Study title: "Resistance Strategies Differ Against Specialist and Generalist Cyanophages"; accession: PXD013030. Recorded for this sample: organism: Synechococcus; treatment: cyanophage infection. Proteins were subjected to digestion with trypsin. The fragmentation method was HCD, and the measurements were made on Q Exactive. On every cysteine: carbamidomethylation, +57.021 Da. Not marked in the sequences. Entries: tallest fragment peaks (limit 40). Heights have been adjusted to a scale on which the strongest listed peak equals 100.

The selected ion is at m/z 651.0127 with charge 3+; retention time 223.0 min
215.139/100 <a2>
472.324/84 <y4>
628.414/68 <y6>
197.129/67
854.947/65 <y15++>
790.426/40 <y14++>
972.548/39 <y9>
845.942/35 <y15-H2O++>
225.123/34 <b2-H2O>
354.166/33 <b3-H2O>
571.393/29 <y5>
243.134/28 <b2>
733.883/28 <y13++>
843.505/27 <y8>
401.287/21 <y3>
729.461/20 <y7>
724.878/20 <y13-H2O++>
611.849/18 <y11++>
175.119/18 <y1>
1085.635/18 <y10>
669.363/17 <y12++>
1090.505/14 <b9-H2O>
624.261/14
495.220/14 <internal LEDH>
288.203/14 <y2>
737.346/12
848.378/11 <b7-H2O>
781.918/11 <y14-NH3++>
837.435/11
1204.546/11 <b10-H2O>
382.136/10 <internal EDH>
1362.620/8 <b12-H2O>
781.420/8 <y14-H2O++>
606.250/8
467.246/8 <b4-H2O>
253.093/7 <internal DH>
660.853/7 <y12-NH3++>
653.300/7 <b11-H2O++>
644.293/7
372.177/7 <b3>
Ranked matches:
* EIELEDHIENTGVALIR (0.99)
Modified residues: none | Calculated monoisotopic mass: 1950.0058 Da | Cleavages seen: 15 of 16 | Observed mass: 1950.016 Da | Residues the ladder does not order: E1-I2